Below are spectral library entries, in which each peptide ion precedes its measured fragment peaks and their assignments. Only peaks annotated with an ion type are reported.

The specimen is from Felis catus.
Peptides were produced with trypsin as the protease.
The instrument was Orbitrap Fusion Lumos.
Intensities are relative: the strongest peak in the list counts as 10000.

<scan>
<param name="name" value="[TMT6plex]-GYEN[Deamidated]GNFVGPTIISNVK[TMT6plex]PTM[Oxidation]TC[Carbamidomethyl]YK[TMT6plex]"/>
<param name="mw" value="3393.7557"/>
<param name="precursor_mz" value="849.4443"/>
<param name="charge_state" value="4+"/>
<mz_values>120.081 136.076 171.113 181.097 199.108 230.171 238.119 256.131 376.277 450.257 539.341 579.300 694.328 699.377 719.915 751.351 751.913 769.448 801.449 826.466 837.400 858.471 865.394 869.988 901.986 926.531 958.529 984.469 1012.464 1015.062 1081.564 1110.634 1111.532 1142.634 1145.568 1168.557</mz_values>
<intensity_values>5757 757 865 1153 1222 6850 3007 1266 5971 1056 1721 4243 4169 1378 3726 1942 3474 1508 1008 1827 1534 2687 10000 5450 4289 4861 3947 4298 8595 1430 6093 3024 7708 2038 2368 3196</intensity_values>
<annotation>"immonium F" "immonium Y" "internal PT-CO" "internal PT-H2O" "internal PT" "intact tag" "internal GPT-H2O" "internal GPT" "y1" "b2" "y2" "b3" "b4" "y3" "y8-CH4SO++" "b5" "y8++" "y9-CH4SO++" "y9++" "y10-CH4SO++" "a6" "y10++" "b6" "y11-CH4SO++" "y11++" "y12-CH4SO++" "y12++" "a7" "b7" "y13++" "y7-CH4SO" "y16-CH4SO++" "b8" "y16++" "y7" "b9"</annotation>
</scan>
Probability: 0.98

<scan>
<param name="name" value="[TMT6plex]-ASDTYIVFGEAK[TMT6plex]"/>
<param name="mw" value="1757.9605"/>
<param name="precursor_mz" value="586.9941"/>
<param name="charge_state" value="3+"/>
<mz_values>102.055 120.080 136.075 177.102 187.071 205.097 219.149 230.170 247.144 301.207 334.139 376.275 388.237 447.312 503.266 558.345 576.355 604.313 615.367 633.376 739.381 749.366 762.430 767.376 780.444 852.464 879.511 880.460 979.528</mz_values>
<intensity_values>200 2998 2251 363 284 502 402 1584 184 155 210 3201 307 3860 1477 274 1913 3289 404 6240 1710 406 219 10000 3362 898 757 5381 2147</intensity_values>
<annotation>"immonium E" "immonium F" "immonium Y" "internal FG-CO" "internal GE" "internal FG" "internal VF-CO" "intact tag" "internal VF" "b1" "internal FGE" "y1" "b2" "y2" "b3" "y3-H2O" "y3" "b4" "y4-H2O" "y4" "a5" "b5-H2O" "y5-H2O" "b5" "y5" "a6" "y6" "b6" "b7"</annotation>
</scan>
Probability: 0.99

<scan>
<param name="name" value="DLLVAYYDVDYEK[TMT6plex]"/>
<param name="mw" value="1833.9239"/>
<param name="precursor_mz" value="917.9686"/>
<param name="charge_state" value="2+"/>
<mz_values>136.075 201.123 229.117 230.169 342.201 376.275 441.269 442.157 505.319 668.379 783.407 882.474 997.501 1160.565 1323.622 1324.630</mz_values>
<intensity_values>3472 4763 10000 7775 5784 7347 1449 916 1983 4813 2765 3055 2719 2224 1486 2183</intensity_values>
<annotation>"immonium Y" "a2" "b2" "intact tag" "b3" "y1" "b4" "internal YYD" "y2" "y3" "y4" "y5" "y6" "y7" "y8" "y8 isotope"</annotation>
</scan>
Probability: 0.99